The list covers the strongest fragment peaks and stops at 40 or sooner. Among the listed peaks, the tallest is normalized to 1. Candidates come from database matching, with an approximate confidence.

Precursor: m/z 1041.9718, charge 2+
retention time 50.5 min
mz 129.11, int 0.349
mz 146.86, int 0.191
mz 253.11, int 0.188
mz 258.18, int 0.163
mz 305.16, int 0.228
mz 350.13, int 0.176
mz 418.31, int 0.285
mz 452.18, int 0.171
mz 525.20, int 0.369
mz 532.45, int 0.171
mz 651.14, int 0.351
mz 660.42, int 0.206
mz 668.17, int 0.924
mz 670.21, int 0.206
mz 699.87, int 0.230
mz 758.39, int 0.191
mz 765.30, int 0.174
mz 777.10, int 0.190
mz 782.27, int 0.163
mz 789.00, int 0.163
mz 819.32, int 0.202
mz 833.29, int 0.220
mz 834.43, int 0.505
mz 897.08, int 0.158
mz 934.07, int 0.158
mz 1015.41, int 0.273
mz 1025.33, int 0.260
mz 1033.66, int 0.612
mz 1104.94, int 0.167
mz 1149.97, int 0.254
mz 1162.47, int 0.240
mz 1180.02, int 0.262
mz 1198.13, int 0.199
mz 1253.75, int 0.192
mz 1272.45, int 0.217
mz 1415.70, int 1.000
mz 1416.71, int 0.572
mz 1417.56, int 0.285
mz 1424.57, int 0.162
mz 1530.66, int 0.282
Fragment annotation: [(305.16, "y3"), (418.31, "y4"), (1415.70, "y12"), (1530.66, "y13"), (834.43, "y14++"), (668.17, "b6"), (765.30, "b7"), (1424.57, "b12"), (833.29, "b14++"), (129.11, "y1-H2O"), (651.14, "b6-NH3"), (525.20, "a5"), (1416.71, "y12 iso1")]
Peptide: DDANHDPQWSEEQLISAK
Posterior probability: 99%
Modifications: none | Formula: C88H131N25O34 | Monoisotopic mass: 2081.9290 Da | Mass error: +0.0 ppm | Share of listed intensity explained: 48% | Backbone bonds with an ion: 7 of 17 | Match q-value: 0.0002 | Order taken from the database: D1-N4, Q8-E12, Q13-L14, S16-K18

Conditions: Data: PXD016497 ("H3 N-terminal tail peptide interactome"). The specimen is from Xenopus laevis. The proteins underwent trypsin digestion. Instrument = Orbitrap Fusion; fragmentation = HCD. Fragments were measured at unit resolution, so match them within 0.5 m/z.